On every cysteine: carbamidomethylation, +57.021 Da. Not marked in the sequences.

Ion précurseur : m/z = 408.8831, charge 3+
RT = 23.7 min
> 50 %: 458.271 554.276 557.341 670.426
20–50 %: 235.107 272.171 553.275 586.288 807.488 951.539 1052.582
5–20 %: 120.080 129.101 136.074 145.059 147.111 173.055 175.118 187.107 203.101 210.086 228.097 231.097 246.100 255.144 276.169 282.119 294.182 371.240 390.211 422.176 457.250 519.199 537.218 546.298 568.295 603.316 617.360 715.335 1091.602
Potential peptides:
  DGTGSHLVSVPR (confidence 0.99)
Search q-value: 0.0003; Source protein: 26S proteasome non-ATPase regulatory subunit 4 (Rpn10, P55035); Protein positions: 164-175; Taxon: Drosophila melanogaster; Precursor neutral mass: 1223.627 Da
Interpreted peaks: 175.12 is y1; 272.17 is y2; 371.24 is y3; 458.27 is y4; 557.34 is y5; 670.43 is y6; 807.49 is y7; 951.54 is y9; 1052.58 is y10; 173.06 is b2; 255.14 is y2-NH3; 1091.60 is y11-H2O; 546.30 is y11-H2O++; 145.06 is a2; 187.11 is VS internal; 282.12 is GSH internal

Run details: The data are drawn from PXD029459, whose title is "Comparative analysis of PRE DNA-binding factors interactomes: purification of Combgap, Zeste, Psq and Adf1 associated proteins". The sample under study is from Drosophila melanogaster. Sample details: strain: S2 cells; material: nuclear extract; extract: immunoprecipitation eluate. Protease: trypsin. Acquisition instrument: Orbitrap Fusion Lumos.